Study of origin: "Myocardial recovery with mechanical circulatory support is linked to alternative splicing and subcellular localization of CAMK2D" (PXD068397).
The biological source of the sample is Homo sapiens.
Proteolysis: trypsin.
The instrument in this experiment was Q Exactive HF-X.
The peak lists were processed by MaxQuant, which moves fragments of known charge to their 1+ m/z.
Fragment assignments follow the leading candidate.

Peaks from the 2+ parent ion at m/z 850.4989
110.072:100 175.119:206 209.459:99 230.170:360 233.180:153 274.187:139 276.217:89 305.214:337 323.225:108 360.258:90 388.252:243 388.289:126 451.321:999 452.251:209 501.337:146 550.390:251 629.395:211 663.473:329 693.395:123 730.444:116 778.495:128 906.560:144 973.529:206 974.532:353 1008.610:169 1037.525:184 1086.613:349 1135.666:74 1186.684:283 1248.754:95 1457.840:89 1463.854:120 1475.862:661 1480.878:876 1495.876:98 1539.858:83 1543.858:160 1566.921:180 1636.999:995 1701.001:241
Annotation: y1 +K[TMTpro] = 451.321; y2 +V = 550.390; y3 +L = 663.473; y4 +D = 778.495; y5 +Q = 906.560; y7 +QT = 1135.666; y8 +L = 1248.754; b1 +[TMTpro]-M[Oxidation] = 452.251; b3 +LQ = 693.395; b6 +TQD = 1037.525; b2-CH4SO = 501.337; b3-CH4SO = 629.395; b4-CH4SO = 730.444; b6-CH4SO = 973.529; b7-CH4SO = 1086.613; intact tag = 305.214
Candidate peptides: {"[TMTpro]-M[Oxidation]LQTQDLVK[TMTpro]": 0.99}
PTMs: a TMTpro tag on the N-terminus, oxidation on M1 and a TMTpro tag on K9
Elemental formula: C62[13C]14H132N14[15N]4O22S
Theoretical neutral mass: 1698.9835 Da
Precursor error: -0.2 ppm
Bond coverage: 8 of 8
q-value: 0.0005
Cleavage: one end was not made by the enzyme
Stretches of unproven order: none